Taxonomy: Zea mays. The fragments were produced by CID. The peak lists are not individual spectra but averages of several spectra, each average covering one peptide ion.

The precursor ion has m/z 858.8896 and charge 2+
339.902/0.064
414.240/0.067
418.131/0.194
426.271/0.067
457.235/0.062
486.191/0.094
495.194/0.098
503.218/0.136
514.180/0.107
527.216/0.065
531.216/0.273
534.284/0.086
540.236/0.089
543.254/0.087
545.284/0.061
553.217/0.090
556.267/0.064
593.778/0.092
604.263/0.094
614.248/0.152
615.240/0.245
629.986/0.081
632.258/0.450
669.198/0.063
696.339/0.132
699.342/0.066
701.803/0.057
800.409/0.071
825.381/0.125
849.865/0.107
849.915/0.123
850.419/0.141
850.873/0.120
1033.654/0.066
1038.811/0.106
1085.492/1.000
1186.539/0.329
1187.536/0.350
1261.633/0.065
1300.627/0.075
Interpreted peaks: 418.131 -> b4 | 503.218 -> a5 | 531.216 -> b5 | 543.254 -> y8 2+ | 553.217 -> PYEY internal | 593.778 -> y9 2+ | 604.263 -> a6 | 614.248 -> b6-H2O | 615.240 -> b6-NH3 | 632.258 -> b6 | 696.339 -> y5 | 825.381 -> y6 | 849.865 -> prec-H2O 2+ | 1085.492 -> y8 | 1186.539 -> y9 | 1187.536 -> y9 isotope
ID: DGMNLTPYEYVVC(cam)R
Confidence: fairly confident, 90%
Cleavages seen: 5 of 13